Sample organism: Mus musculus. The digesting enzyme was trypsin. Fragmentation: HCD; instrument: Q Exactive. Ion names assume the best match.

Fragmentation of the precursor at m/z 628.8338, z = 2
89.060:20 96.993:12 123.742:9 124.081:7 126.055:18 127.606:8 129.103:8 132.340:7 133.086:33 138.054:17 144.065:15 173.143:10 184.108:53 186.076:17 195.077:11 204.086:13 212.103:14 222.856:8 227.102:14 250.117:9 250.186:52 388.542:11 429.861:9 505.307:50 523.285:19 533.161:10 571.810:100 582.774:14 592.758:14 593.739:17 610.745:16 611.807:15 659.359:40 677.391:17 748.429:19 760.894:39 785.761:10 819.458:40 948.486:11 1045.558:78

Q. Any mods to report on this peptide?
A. Affirmative: a heavy SILAC label on K13.

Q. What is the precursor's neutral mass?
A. Taking the proton mass 1.00728 off the m/z and then multiplying by 2 gives 1255.653 Da.

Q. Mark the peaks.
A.
a2	184.108
b2-NH3	195.077
b2	212.103
internal-PE	227.102
y2	250.186
y5	505.307
y11^2+	523.285
y12^2+	571.810
y7	677.391
y8	748.429
y9	819.458
y11	1045.558

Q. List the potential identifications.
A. NPPEAATAPASPK(+6) - very strong, 99%

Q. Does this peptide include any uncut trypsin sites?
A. None were missed.

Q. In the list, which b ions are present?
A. b2.

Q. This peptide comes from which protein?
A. Neural cell adhesion molecule 1 (Ncam1, P13595), residues 995 to 1007.